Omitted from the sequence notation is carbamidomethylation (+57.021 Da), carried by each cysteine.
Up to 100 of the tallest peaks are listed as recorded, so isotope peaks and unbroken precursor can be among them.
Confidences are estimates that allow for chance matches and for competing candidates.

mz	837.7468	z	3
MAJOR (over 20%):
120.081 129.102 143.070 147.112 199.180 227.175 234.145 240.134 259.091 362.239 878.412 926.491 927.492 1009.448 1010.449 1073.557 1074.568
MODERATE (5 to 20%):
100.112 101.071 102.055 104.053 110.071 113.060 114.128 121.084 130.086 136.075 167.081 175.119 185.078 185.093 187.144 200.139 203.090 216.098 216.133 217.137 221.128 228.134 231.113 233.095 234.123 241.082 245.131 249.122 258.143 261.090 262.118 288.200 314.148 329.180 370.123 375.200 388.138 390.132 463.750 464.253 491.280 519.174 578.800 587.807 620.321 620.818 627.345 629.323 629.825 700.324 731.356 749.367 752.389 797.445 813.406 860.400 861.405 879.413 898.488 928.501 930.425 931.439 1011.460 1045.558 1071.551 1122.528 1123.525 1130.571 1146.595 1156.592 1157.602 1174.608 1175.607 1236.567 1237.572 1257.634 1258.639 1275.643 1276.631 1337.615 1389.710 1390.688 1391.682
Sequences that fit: {"LLEDRVAEFTTNLMEEEEKSK": 0.99}
Modifications: none; Elemental formula: C107H175N27O40S; Error: -1.0 ppm; Explained intensity: 77%; From protein: Myosin-9 (Myh9, Q8VDD5); Location: 996-1016; Order not fixed by the main ion series: E3-R5, V6-A7
Peaks accounted for: 102.055 is immonium E; 104.053 is immonium M; 120.081 is immonium F; 121.084 is immonium F M+1; 129.102 is y1-18; 130.086 is y1-17; 147.112 is y1; 199.180 is a2; 200.139 is int NL-28; 216.098 is int TN; 216.133 is y2-18; 217.137 is int LM-28; 221.128 is int FT-28; 227.175 is b2; 228.134 is int NL; 231.113 is int FT-18; 233.095 is int ME-28; 234.145 is y2; 240.134 is int EK-18; 241.082 is int EE-18; 245.131 is int LM; 249.122 is int FT; 258.143 is int EK; 259.091 is int EE; 261.090 is int ME; 329.180 is int TNL; 362.239 is y3; 390.132 is int MEE; 463.750 is b8(2+); 464.253 is b8(2+) M+1; 491.280 is y4; 519.174 is int MEEE; 578.800 is b10-18(2+); 587.807 is b10(2+); 620.321 is y5; 627.345 is b5; 629.323 is b11-18(2+); 629.825 is b11-18(2+) M+1; 731.356 is y6-18; 749.367 is y6; 797.445 is b7; 860.400 is y7-18; 861.405 is y7-18 M+1; 878.412 is y7; 879.413 is y7 M+1; 926.491 is b8; 927.492 is b8 M+1; 928.501 is b8 M+2; 1009.448 is y8; 1010.449 is y8 M+1; 1011.460 is y8 M+2; 1045.558 is a9; 1073.557 is b9; 1074.568 is b9 M+1; 1122.528 is y9; 1123.525 is y9 M+1; 1156.592 is b10-18; 1157.602 is b10-18 M+1; 1174.608 is b10; 1175.607 is b10 M+1; 1236.567 is y10; 1237.572 is y10 M+1; 1257.634 is b11-18; 1258.639 is b11-18 M+1; 1275.643 is b11; 1337.615 is y11; 1389.710 is b12

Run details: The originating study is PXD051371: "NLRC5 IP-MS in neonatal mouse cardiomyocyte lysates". The sample comes from Mus musculus. Digestion: trypsin. Mass spectrometer Q Exactive HF, fragmentation HCD.